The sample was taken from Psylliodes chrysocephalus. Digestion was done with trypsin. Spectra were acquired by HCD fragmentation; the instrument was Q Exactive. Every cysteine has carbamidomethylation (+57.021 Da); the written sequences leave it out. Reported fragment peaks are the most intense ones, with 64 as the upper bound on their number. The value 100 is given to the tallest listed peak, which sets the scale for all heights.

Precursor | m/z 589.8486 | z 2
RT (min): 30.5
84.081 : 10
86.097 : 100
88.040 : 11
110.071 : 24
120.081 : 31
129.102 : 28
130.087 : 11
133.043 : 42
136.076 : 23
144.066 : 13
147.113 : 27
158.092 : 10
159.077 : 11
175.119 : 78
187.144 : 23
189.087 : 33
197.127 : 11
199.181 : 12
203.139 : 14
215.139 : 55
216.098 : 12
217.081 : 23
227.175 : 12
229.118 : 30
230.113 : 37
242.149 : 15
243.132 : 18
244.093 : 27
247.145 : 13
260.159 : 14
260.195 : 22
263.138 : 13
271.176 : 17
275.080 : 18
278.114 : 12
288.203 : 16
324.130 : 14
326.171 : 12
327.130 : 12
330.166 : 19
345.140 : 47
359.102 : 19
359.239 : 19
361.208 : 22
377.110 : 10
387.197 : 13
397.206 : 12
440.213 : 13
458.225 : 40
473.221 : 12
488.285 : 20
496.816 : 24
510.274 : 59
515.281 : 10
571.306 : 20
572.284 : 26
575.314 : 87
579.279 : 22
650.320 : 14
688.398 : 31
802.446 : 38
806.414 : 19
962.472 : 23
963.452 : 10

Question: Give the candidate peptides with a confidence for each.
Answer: ADHQLAVAILK
Probability: 99%

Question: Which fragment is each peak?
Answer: 84.081 imm. K-NH3; 86.097 imm. L/I; 88.040 imm. D; 110.071 imm. H; 129.102 y(1)-H2O; 130.087 y(1)-NH3; 147.113 y(1); 159.077 a(2); 260.195 y(2); 324.130 b(3); 496.816 y(9)++; 806.414 b(8)

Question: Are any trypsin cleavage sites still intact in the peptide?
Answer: It has none.

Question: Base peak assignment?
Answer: Peak at m/z 86.097, assigned imm. L/I: the immonium ion of leucine or isoleucine.

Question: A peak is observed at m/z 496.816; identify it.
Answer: For m/z 496.816, the assignment is y(9)++: the last 9 residues (HQLAVAILK), charge 2+.